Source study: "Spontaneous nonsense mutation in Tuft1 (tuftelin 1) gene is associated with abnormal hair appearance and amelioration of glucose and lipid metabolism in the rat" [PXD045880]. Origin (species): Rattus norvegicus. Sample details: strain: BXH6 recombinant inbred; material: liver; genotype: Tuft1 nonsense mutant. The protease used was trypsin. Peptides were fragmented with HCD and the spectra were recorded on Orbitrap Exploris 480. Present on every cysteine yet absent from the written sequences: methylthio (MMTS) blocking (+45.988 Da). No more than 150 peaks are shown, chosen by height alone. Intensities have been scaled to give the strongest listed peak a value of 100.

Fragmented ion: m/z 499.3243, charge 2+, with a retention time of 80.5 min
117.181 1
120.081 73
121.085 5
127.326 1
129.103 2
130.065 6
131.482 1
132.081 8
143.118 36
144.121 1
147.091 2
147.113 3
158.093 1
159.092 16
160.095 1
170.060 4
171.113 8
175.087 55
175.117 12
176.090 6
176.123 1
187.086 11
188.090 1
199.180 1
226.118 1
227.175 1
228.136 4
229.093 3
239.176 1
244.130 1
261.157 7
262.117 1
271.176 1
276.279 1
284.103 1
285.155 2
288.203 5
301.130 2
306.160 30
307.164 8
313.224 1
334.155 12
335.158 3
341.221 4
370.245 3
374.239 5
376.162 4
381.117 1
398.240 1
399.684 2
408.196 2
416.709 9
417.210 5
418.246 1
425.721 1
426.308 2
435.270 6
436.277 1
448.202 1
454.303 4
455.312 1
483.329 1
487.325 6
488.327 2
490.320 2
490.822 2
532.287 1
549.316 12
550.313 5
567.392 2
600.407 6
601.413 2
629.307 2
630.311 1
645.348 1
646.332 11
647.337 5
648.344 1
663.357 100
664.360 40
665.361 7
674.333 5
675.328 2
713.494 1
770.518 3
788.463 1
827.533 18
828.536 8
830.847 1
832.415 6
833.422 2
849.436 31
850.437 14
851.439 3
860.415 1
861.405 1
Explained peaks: y1+ +K = 147.113; y2+ +N = 261.157; y3+ +I = 374.239; y4+ +L = 487.325; y5+ +I = 600.407; y6+ +L = 713.494; y7+ +G = 770.518; y8+ +G = 827.533; b2+ +GL = 171.113; b3+ +G = 228.136; b4+ +G = 285.155; b5+ +L = 398.240; y1-H2O+ = 129.103; y2-NH3+ = 244.130; a2+ = 143.118; a5+ = 370.245; precursor-H2O++ = 490.320; a2+ 13C = 144.121; y4+ 13C = 488.327; precursor-H2O++ 13C = 490.822; y5+ 13C = 601.413; y8+ 13C = 828.536
Proposed sequence: GLGGLILINK
Reliability: 0.99
PTMs: none
Theoretical neutral mass: 996.6332 Da
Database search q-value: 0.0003
From protein: Isoaspartyl peptidase/L-asparaginase (Asrgl1, Q8VI04)
Protein positions: 284-293
Order taken from the database: G1-L2